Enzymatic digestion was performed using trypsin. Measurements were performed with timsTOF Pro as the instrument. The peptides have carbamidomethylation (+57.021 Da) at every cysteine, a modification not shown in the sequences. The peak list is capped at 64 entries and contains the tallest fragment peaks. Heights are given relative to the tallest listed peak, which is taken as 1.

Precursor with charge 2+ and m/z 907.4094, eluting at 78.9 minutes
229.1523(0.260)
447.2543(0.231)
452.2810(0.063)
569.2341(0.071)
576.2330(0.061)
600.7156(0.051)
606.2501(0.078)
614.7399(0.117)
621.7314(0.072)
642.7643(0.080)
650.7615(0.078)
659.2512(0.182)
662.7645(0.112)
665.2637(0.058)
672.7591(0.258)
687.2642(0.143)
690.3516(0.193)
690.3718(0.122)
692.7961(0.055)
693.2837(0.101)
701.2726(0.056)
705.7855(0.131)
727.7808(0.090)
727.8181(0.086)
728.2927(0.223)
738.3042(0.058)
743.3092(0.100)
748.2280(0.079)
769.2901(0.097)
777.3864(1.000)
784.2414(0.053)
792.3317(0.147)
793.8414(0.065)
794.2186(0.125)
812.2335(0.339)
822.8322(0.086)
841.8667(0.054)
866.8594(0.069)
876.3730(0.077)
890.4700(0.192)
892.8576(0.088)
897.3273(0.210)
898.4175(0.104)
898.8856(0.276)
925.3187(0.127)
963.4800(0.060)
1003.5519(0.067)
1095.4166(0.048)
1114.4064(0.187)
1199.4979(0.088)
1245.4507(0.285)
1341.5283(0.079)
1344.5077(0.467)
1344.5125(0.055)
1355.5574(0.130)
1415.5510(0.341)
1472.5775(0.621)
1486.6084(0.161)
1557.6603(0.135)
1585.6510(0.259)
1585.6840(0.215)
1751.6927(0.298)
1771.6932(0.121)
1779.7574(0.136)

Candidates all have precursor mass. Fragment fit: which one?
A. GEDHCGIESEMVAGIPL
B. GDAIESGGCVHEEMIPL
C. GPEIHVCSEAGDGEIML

It's A: GEDHCGIESEMVAGIPL. Series b and y, matched ions: 10 for A, 5 for B and 1 for C.

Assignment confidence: 99%
Assigned peaks: y2+ at 229.1523 | b7+ at 769.2901 | b10+ at 1114.4064 | b11+ at 1245.4507 | b12+ at 1344.5125 | b12++ at 672.7591 | b13+ at 1415.5510 | b14+ at 1472.5775 | b15+ at 1585.6510 | b16++ at 841.8667 | b14-H2O++ at 727.7808 | a15+ at 1557.6603 | p-NH3++ at 898.8856